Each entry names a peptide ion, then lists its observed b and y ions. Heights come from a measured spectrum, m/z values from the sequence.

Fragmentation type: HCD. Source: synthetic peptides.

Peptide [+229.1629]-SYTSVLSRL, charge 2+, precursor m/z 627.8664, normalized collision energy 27
{132.102, 20} y1
{288.203, 30} y2
{317.202, 240} b1
{480.266, 130} b2
{488.319, 40} y4
{562.319, 1000} b8(2+)
{581.313, 100} b3
{587.388, 30} y5
{668.345, 150} b4
{674.420, 80} y6
{767.414, 320} b5
{775.467, 80} y7
{880.498, 160} b6
{938.531, 90} y8
{967.530, 30} b7

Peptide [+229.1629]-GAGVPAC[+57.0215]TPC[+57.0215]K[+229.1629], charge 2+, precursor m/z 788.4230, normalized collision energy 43
{287.192, 180} b1
{358.229, 260} b2
{376.276, 240} y1
{415.250, 1000} b3
{514.319, 480} b4
{536.306, 80} y2
{611.371, 10} b5
{633.359, 430} y3
{682.409, 50} b6
{734.407, 70} y4
{842.439, 40} b7
{894.438, 30} y5
{943.487, 10} b8
{965.475, 20} y6
{1062.527, 90} y7

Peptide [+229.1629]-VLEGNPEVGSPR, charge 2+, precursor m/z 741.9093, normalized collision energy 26
{175.119, 80} y1
{272.172, 140} y2
{329.239, 1000} b1
{359.204, 60} y3
{416.225, 160} y4
{442.323, 450} b2
{515.294, 780} y5
{571.365, 740} b3
{628.387, 120} b4
{855.432, 80} y8
{912.453, 620} y9
{968.525, 690} b7
{1041.496, 380} y10
{1067.593, 220} b8
{1124.615, 100} b9
{1154.580, 900} y11
{1211.647, 290} b10

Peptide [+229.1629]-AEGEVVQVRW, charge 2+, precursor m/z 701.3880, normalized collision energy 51
{205.097, 20} y1
{301.207, 140} b1
{361.198, 30} y2
{430.250, 130} b2
{460.267, 10} y3
{487.271, 180} b3
{588.325, 420} y4
{616.314, 1000} b4
{715.382, 320} b5
{786.462, 90} y6
{814.451, 70} b6
{915.505, 20} y7
{972.526, 20} y8

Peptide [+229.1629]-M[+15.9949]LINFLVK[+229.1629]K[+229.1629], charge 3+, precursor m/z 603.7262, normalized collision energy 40
{367.270, 200} y2(2+)
{376.276, 1000} y1
{377.206, 330} b1
{416.805, 300} y3(2+)
{473.347, 310} y4(2+)
{490.290, 210} b2
{546.881, 400} y5(2+)
{603.374, 290} b3
{603.902, 720} y6(2+)
{660.444, 670} y7(2+)
{716.986, 690} y8(2+)
{733.534, 760} y2
{832.602, 650} y3
{864.485, 100} b5
{945.686, 390} y4
{977.569, 70} b6
{1076.638, 30} b7
{1092.755, 210} y5
{1206.797, 410} y6
{1319.881, 70} y7
{1433.896, 470} b8

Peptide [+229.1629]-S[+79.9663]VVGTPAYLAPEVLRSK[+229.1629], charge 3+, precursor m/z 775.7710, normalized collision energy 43
{310.208, 50} y3(2+)
{366.750, 50} y4(2+)
{376.276, 360} y1
{397.169, 660} b1
{416.284, 730} y5(2+)
{463.308, 620} y2
{496.237, 40} b2
{529.332, 710} y7(2+)
{564.851, 380} y8(2+)
{595.305, 240} b3
{619.409, 90} y3
{621.393, 190} y9(2+)
{652.327, 120} b4
{702.924, 200} y10(2+)
{732.493, 90} y4
{738.443, 90} y11(2+)
{753.375, 130} b5
{786.969, 770} y12(2+)
{831.561, 160} y5
{837.493, 90} y13(2+)
{866.004, 160} y14(2+)
{915.538, 90} y15(2+)
{921.464, 210} b7
{960.604, 50} y6
{965.072, 30} y16(2+)
{1057.657, 1000} y7
{1084.528, 40} b8
{1128.694, 570} y8
{1241.778, 300} y9
{1404.841, 120} y10
{1475.878, 60} y11
{1572.931, 210} y12
{1731.000, 20} y14

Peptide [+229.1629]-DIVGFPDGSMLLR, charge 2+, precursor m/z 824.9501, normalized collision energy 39
{175.119, 360} y1
{288.203, 50} y2
{345.197, 620} b1
{401.287, 30} y3
{458.281, 360} b2
{557.350, 240} b3
{614.371, 320} b4
{676.381, 1000} y6
{761.440, 350} b5
{791.408, 140} y7
{858.492, 30} b6
{888.461, 210} y8
{973.519, 140} b7
{1030.541, 20} b8
{1035.529, 20} y9
{1092.551, 190} y10
{1117.573, 20} b9
{1191.619, 90} y11
{1248.613, 30} b10
{1304.703, 110} y12
{1474.781, 20} b12

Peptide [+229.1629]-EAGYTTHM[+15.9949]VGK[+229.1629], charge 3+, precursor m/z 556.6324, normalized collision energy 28
{340.204, 90} y4(2+)
{359.213, 50} b1
{376.276, 120} y1
{408.734, 550} y5(2+)
{433.297, 900} y2
{459.257, 120} y6(2+)
{495.248, 790} b7(2+)
{532.366, 850} y3
{568.766, 1000} b8(2+)
{618.300, 440} b9(2+)
{646.811, 60} b10(2+)
{655.342, 60} y10(2+)
{679.401, 480} y4
{751.382, 170} b5
{852.430, 520} b6